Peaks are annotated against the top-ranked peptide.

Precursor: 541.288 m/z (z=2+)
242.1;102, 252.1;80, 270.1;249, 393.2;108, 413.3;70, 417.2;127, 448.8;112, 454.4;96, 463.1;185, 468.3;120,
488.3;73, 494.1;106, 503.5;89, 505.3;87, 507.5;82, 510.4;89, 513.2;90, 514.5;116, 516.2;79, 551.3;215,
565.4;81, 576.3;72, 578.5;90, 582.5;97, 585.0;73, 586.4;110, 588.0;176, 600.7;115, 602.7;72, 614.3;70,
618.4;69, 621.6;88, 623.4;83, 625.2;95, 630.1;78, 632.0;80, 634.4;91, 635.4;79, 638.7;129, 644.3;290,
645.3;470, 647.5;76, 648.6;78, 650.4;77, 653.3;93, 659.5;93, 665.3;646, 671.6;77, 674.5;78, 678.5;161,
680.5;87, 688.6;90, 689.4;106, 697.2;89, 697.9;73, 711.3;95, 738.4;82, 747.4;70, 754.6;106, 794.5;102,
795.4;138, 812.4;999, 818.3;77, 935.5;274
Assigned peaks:
  393.2 y3+
  494.1 y4+
  551.3 y5+
  665.3 y6+
  812.4 y7+
  270.1 b2+
  417.2 b3+
  689.4 b6+
  935.5 b8+
  647.5 y6-H2O+
  795.4 y7-NH3+
  252.1 b2-H2O+
  513.2 b4-H2O+
  818.3 b7-H2O+
  242.1 a2+
Peptide candidates:
* [Formyl]-QIFNGTFVK - fairly high
Mods: formylation on the N-terminus
Formula: C51H76N12O14
Explained intensity: 40%
Cleavages seen: 6 of 8
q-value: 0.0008
Precursor neutral mass: 1080.561 Da

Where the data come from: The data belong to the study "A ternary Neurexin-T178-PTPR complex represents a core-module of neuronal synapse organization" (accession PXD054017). Species in the dataset: Mus musculus and Rattus norvegicus. The sample: material: brain membrane fraction; treatment: affinity purification with anti-GBRG2; method: Orbitrap Elite, CID top10. Enzyme used for proteolysis: trypsin. Fragmentation was carried out by CID. Fragments were measured at unit resolution, so match them within 0.5 m/z.